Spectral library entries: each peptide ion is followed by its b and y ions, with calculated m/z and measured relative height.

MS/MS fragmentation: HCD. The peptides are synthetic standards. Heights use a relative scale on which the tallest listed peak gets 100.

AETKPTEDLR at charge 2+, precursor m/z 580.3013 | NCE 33
[175.119, 7] (y1)
[201.087, 14] (b2)
[288.203, 49] (y2)
[302.135, 5] (b3)
[365.690, 4] (y6++)
[403.230, 2] (y3)
[429.738, 6] (y7++)
[480.261, 9] (y8++)
[532.273, 2] (y4)
[544.783, 1] (y9++)
[633.320, 4] (y5)
[730.373, 100] (y6)
[858.468, 6] (y7)
[872.400, 9] (b8)
[959.516, 10] (y8)

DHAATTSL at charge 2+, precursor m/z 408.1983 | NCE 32
[110.071, 54] (H immonium)
[132.102, 100] (y1)
[219.134, 40] (y2)
[253.093, 25] (b2)
[324.130, 45] (b3)
[395.167, 32] (b4)
[496.215, 12] (b5)

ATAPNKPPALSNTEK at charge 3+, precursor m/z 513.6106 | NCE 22
[147.113, 1] (y1)
[173.092, 12] (b2)
[244.129, 1] (b3)
[289.643, 1] (y5++)
[340.690, 1] (b7++)
[346.185, 1] (y6++)
[389.216, 1] (b8++)
[424.735, 2] (b9++)
[430.230, 1] (y8++)
[478.756, 3] (y9++)
[481.277, 1] (b10++)
[491.246, 1] (y4)
[542.803, 1] (y10++)
[578.278, 4] (y5)
[583.320, 1] (b6)
[599.825, 4] (y11++)
[648.351, 100] (y12++)
[680.373, 1] (b7)
[683.870, 58] (y13++)
[691.362, 4] (y6)
[734.394, 3] (y14++)
[762.399, 2] (y7)
[848.462, 1] (b9)
[859.452, 3] (y8)
[956.505, 7] (y9)

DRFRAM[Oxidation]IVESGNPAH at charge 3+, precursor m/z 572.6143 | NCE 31
[156.077, 100] (y1)
[227.114, 4] (y2)
[272.135, 1] (b2)
[288.156, 1] (b4++)
[324.167, 13] (y3)
[438.210, 1] (y4)
[453.734, 1] (b7++)
[495.231, 1] (y5)
[503.269, 2] (b8++)
[567.790, 6] (b9++)
[582.263, 2] (y6)
[611.306, 2] (b10++)
[639.817, 14] (b11++)
[649.320, 1] (y12++)
[696.838, 80] (b12++)
[711.306, 2] (y7)
[722.854, 1] (y13++)
[745.364, 11] (b13++)
[780.883, 56] (b14++)
[810.374, 1] (y8)
[1392.669, 1] (b12)

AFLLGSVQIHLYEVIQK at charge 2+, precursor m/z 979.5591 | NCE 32
[147.113, 16] (y1)
[219.113, 100] (b2)
[275.171, 16] (y2)
[332.197, 75] (b3)
[388.255, 10] (y3)
[870.506, 10] (y15++)
[1029.573, 33] (y8)
[1142.657, 12] (y9)
[1270.715, 17] (y10)
[1456.816, 13] (y12)
[1471.794, 17] (b13)
[1513.837, 50] (y13)
[1570.863, 15] (b14)

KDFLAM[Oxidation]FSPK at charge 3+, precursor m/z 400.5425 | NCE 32
[147.113, 44] (y1)
[244.129, 31] (b2)
[244.166, 100] (y2)
[331.198, 34] (y3)
[391.198, 33] (b3)
[478.266, 33] (y4)
[504.282, 34] (b4)
[575.319, 30] (b5)
[625.301, 16] (y5)
[696.339, 5] (y6)

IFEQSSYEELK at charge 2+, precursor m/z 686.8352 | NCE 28
[147.113, 20] (y1)
[260.197, 18] (y2)
[261.160, 85] (b2)
[389.239, 14] (y3)
[390.202, 18] (b3)
[492.238, 4] (y8++)
[518.282, 12] (y4)
[556.759, 5] (y9++)
[605.293, 5] (b5)
[630.293, 16] (y10++)
[681.345, 26] (y5)
[692.325, 5] (b6)
[768.377, 37] (y6)
[855.409, 77] (y7)
[983.468, 51] (y8)
[1112.511, 100] (y9)
[1259.579, 33] (y10)

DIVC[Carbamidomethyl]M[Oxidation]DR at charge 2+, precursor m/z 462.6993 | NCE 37
[175.119, 58] (y1)
[229.118, 61] (b2)
[290.146, 17] (y2)
[299.110, 11] (y4++)
[328.187, 1] (b3)
[348.644, 5] (y5++)
[437.181, 26] (y3)
[597.212, 100] (y4)
[696.280, 68] (y5)

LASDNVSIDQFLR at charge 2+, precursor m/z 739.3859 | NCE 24
[175.119, 7] (y1)
[185.128, 16] (b2)
[272.160, 4] (b3)
[288.203, 5] (y2)
[387.187, 6] (b4)
[396.224, 1] (y6++)
[435.271, 6] (y3)
[489.274, 1] (y8++)
[501.230, 6] (b5)
[546.296, 1] (y9++)
[563.330, 8] (y4)
[600.299, 17] (b6)
[603.809, 1] (y10++)
[647.325, 7] (y11++)
[678.357, 26] (y5)
[682.844, 4] (y12++)
[687.331, 3] (b7)
[791.441, 16] (y6)
[800.415, 2] (b8)
[878.473, 100] (y7)
[915.442, 2] (b9)
[977.541, 16] (y8)
[1043.500, 1] (b10)
[1091.584, 11] (y9)
[1190.569, 1] (b11)
[1206.611, 7] (y10)
[1293.643, 17] (y11)
[1303.653, 1] (b12)
[1364.680, 2] (y12)

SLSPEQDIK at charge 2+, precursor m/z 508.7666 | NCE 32
[147.113, 12] (y1)
[201.123, 82] (b2)
[260.197, 42] (y2)
[288.155, 18] (b3)
[365.193, 46] (y6++)
[375.224, 8] (y3)
[408.709, 17] (y7++)
[503.282, 15] (y4)
[632.325, 20] (y5)
[642.309, 7] (b6)
[729.378, 83] (y6)
[816.410, 100] (y7)
[929.494, 1] (y8)

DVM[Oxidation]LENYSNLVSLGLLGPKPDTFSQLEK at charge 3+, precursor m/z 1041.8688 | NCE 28
[147.113, 6] (y1)
[215.103, 20] (b2)
[276.155, 8] (y2)
[362.138, 100] (b3)
[389.239, 10] (y3)
[475.222, 18] (b4)
[673.851, 4] (y12++)
[718.308, 3] (b6)
[730.393, 2] (y13++)
[751.398, 3] (y6)
[786.935, 3] (y14++)
[815.446, 8] (y15++)
[852.446, 10] (y7)
[871.988, 5] (y16++)
[881.371, 7] (b7)
[915.504, 28] (y17++)
[965.038, 21] (y18++)
[1021.580, 14] (y19++)
[1064.526, 16] (y9)
[1078.602, 11] (y20++)
[1122.118, 35] (y21++)
[1203.649, 18] (y22++)
[1260.671, 31] (y23++)
[1289.674, 12] (y11)
[1325.192, 23] (y24++)
[1346.695, 28] (y12)
[1381.734, 11] (y25++)
[1459.779, 10] (y13)
[1629.885, 12] (y15)
[1742.969, 3] (y16)
[1830.001, 9] (y17)
[1929.069, 4] (y18)